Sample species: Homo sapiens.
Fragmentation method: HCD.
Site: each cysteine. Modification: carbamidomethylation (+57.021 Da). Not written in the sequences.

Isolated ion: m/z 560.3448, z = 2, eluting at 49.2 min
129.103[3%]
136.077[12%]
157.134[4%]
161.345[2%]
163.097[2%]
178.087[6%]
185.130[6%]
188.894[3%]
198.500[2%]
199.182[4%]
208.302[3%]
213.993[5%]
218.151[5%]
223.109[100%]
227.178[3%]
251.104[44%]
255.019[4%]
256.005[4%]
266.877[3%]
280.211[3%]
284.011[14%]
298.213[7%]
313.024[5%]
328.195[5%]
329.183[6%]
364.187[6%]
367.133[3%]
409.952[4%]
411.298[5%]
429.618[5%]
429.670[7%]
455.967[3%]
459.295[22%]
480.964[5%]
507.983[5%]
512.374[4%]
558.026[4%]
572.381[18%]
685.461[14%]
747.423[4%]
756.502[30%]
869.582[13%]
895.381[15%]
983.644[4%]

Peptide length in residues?
10 residues.

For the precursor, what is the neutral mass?
1118.675 Da = 2 × (m/z − 1.00728).

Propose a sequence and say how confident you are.
SYLALLLQAK
Confidence: 99%

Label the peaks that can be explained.
218.15 [y2 +AK], 459.30 [y4 +LQ], 572.38 [y5 +L], 685.46 [y6 +L], 756.50 [y7 +A], 869.58 [y8 +L], 251.10 [b2 +SY], 364.19 [b3 +L], 129.10 [y1-H2O], 329.18 [y3-NH3], 223.11 [a2], 157.13 [LA-CO internal], 185.13 [LA internal], 199.18 [LL-CO internal], 227.18 [LL internal], 298.21 [LAL internal], 411.30 [LALL internal], 136.08 [immonium Y]

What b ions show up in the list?
b2 and b3.